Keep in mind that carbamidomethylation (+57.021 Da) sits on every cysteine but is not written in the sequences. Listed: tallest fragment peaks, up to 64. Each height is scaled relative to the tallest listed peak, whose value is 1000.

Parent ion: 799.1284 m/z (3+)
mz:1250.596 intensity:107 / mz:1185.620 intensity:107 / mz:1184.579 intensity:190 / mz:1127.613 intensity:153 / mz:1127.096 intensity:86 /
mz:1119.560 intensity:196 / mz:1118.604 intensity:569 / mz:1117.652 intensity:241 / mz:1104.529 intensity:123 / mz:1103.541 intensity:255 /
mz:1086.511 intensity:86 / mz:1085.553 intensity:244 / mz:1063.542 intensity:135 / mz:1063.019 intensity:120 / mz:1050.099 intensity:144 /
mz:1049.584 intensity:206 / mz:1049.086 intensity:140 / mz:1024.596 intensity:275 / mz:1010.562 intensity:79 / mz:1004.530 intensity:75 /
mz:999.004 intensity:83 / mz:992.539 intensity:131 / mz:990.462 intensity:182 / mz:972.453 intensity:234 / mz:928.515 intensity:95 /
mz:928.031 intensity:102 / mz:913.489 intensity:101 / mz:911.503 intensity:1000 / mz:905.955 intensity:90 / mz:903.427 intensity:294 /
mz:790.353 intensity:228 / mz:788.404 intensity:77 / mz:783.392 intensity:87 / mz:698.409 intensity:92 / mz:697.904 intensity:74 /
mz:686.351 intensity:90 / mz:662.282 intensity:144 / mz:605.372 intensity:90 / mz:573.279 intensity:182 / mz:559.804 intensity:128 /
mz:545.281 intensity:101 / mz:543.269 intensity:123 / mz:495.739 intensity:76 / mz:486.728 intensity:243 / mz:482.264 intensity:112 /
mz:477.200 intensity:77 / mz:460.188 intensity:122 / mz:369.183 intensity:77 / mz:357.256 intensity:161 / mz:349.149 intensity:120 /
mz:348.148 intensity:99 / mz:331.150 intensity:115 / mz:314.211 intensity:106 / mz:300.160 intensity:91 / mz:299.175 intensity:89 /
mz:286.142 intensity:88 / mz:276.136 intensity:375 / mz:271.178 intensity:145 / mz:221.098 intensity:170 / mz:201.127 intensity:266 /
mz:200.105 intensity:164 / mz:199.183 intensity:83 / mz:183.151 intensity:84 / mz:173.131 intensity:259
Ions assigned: 200.105 is b3 | 271.178 is a4 | 299.175 is b4 | 357.256 is y3 | 928.031 is y17++ | 992.539 is y18++ | 1049.086 is y19++ | 1049.584 is y19++ iso1 | 1118.604 is y21-NH3++
Proposed sequence: AAGVLEGALGPHVVTNLYLYPIK
Reliability: 60%
Not ruled out: n/a

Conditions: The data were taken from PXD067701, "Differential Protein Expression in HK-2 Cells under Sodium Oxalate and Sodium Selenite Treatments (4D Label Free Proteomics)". Organism(s): Homo sapiens. Sample details: strain: HK-2; material: cells. Enzyme: trypsin. How were the spectra acquired? On Q Exactive, using HCD.